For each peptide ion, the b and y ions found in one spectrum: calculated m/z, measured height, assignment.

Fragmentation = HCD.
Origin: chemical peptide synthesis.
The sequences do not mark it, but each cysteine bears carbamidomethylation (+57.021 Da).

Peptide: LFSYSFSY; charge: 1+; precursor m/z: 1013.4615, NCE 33
182.081 13 y1
261.160 99 b2
269.113 64 y2
348.192 100 b3
416.182 14 y3
503.214 4 y4
511.255 6 b4
598.287 16 b5
666.277 4 y5
745.356 3 b6

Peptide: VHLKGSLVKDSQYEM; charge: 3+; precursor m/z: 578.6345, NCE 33
150.058 100 y1
237.135 99 b2
279.101 10 y2
350.219 47 b3
368.229 5 b7++
417.763 4 b8++
478.314 7 b4
481.811 3 b9++
535.335 4 b5
539.324 8 b10++
582.840 9 b11++
622.367 4 b6
646.870 38 b12++
728.401 22 b13++
735.451 14 b7
792.923 11 b14++
834.520 29 b8
900.377 3 y7
962.615 4 b9
1077.641 2 b10

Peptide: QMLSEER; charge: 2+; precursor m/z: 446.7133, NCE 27
175.119 11 y1
260.106 7 b2
260.622 1 y4++
304.162 29 y2
317.164 11 y5++
373.190 3 b3
433.204 22 y3
520.236 100 y4
633.320 82 y5
764.361 11 y6

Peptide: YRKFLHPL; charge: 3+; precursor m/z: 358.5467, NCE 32
132.102 12 y1
229.155 100 y2
298.171 4 b4++
320.172 14 b2
354.713 2 b5++
366.214 9 y3
423.243 67 b6++
448.267 21 b3
479.298 3 y4
595.335 8 b4
626.366 2 y5
708.419 12 b5
845.478 3 b6

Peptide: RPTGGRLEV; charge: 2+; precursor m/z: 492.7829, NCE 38
118.086 17 y1
247.129 2 y2
254.161 8 b2
313.180 31 b6++
355.209 4 b3
369.722 5 b7++
412.230 10 b4
414.732 11 y8++
434.243 33 b8++
469.252 16 b5
573.336 2 y5
630.357 21 y6
731.405 40 y7
828.457 100 y8

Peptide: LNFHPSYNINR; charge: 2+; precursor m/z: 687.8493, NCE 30
175.119 4 y1
228.134 11 b2
375.203 3 b3
432.222 3 y7++
500.752 13 y8++
512.262 13 b4
516.289 1 y4
574.286 5 y9++
631.307 5 y10++
679.352 6 y5
766.384 5 y6
863.437 100 y7
1000.496 9 y8
1147.564 3 y9

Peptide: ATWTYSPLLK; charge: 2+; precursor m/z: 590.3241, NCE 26
147.113 8 y1
173.092 22 b2
260.197 5 y2
359.171 5 b3
460.219 11 b4
470.334 18 y4
504.282 57 y8++
554.805 5 y9++
557.366 32 y5
720.429 81 y6
821.477 100 y7
1007.556 42 y8

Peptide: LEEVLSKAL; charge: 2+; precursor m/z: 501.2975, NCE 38
132.102 16 y1
203.139 8 y2
243.134 100 b2
266.179 3 y5++
331.234 42 y3
372.177 34 b3
418.266 50 y4
444.755 2 y8++
471.245 10 b4
531.350 28 y5
630.419 11 y6
759.461 9 y7
870.493 3 b8
888.504 4 y8

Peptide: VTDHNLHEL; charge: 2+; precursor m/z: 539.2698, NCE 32
132.102 16 y1
201.123 28 b2
261.145 9 y2
316.150 22 b3
381.698 57 y6++
398.203 62 y3
409.201 94 b7++
439.212 43 y7++
453.209 14 b4
473.723 66 b8++
489.736 100 y8++
511.287 22 y4
567.252 34 b5
625.330 32 y5
680.336 82 b6
762.389 44 y6
817.395 33 b7
877.416 53 y7
978.464 34 y8

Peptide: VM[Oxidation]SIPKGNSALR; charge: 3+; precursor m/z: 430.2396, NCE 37
175.119 23 y1
247.111 7 b2
288.203 6 y2
334.143 4 b3
359.240 8 y3
373.219 28 y7++
421.746 53 y8++
446.272 14 y4
478.288 2 y9++
560.315 11 y5
617.337 100 y6
729.396 2 b7
745.432 35 y7
842.484 90 y8
955.568 2 y9
1042.600 1 y10

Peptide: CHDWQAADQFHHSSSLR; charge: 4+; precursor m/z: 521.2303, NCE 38
175.119 22 y1
288.203 4 y2
298.097 58 b2
300.105 16 b4++
343.683 15 y6++
364.134 6 b5++
375.235 7 y3
399.653 1 b6++
412.212 29 y7++
413.124 51 b3
462.267 18 y4
485.746 11 y8++
549.299 65 y5
549.776 7 y9++
599.203 22 b4
607.289 24 y10++
642.808 17 y11++
678.326 13 y12++
686.358 100 y6
727.262 18 b5
798.299 6 b6
823.417 43 y7
970.485 14 y8
1098.544 1 y9

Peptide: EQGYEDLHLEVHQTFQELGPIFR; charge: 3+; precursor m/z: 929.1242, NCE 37
175.119 47 y1
258.108 33 b2
315.130 19 b3
322.187 19 y2
478.193 4 b4
480.269 9 y8++
532.324 28 y4
589.346 100 y5
668.356 8 y11++
702.430 83 y6
725.833 9 b12++
736.886 13 y12++
786.420 3 y13++
789.863 3 b13++
831.472 56 y7
850.941 2 y14++
907.483 7 y15++
959.531 59 y8
976.013 13 y16++
1032.555 5 y17++
1085.490 8 b9
1090.068 6 y18++
1106.599 67 y9
1154.590 3 y19++
1207.647 96 y10
1214.532 10 b10
1264.632 5 y21++
1313.601 10 b11
1335.706 52 y11
1472.765 44 y12
1571.833 18 y13
1700.875 18 y14
1813.960 11 y15

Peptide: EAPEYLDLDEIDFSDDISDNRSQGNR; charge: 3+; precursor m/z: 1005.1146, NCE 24
201.087 7 b2
416.213 7 y7++
427.182 4 b4
517.242 4 y9++
573.784 11 y10++
590.246 11 b5
631.298 7 y11++
703.330 11 b6
732.327 7 y13++
805.861 22 y14++
831.418 7 y7
863.375 26 y15++
919.917 19 y16++
931.441 4 b8
984.438 30 y17++
1041.952 52 y18++
1098.494 41 y19++
1156.007 100 y20++
1212.549 59 y21++
1294.081 37 y22++
1358.602 11 y23++
1407.128 11 y24++

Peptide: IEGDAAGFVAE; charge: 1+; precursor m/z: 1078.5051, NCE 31
148.060 19 y1
219.098 30 y2
243.134 72 b2
300.155 26 b3
318.166 29 y3
415.182 72 b4
486.219 29 b5
557.257 41 b6
593.293 16 y6
614.278 69 b7
761.346 100 b8
860.415 28 b9